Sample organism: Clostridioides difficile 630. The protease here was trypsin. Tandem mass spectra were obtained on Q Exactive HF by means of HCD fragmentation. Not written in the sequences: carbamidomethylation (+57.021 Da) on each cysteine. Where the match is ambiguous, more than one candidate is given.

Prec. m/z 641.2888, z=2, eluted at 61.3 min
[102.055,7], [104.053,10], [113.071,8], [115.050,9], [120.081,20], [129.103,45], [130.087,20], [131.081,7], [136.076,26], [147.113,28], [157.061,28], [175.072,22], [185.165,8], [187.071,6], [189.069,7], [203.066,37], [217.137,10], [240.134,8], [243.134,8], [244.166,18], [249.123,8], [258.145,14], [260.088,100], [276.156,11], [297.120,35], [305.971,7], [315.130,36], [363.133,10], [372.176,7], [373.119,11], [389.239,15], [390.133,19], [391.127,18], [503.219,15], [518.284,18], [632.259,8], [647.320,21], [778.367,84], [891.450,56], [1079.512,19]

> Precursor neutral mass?
It comes to 1280.563 Da, via (m/z − 1.00728) × 2.

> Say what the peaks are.
147.113  y1
276.156  y2
389.239  y3
518.284  y4
647.320  y5
778.367  y6
891.450  y7
1079.512  y9
203.066  b2
260.088  b3
391.127  b4
129.103  y1-H2O
130.087  y1-NH3
258.145  y2-H2O
373.119  b4-H2O
175.072  a2
363.133  a4
189.069  int GM
243.134  int EL
372.176  int EEL
390.133  int MEE
503.219  int IMEE
102.055  E immonium
104.053  M immonium

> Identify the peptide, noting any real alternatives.
* SDGMIMEELEK, probability 0.99

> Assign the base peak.
The ion at m/z 260.088 is b3, corresponding to the first 3 residues (SDG), charge 1+.

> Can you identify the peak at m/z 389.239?
Identity of m/z 389.239: y3 - the last 3 residues (LEK), charge 1+.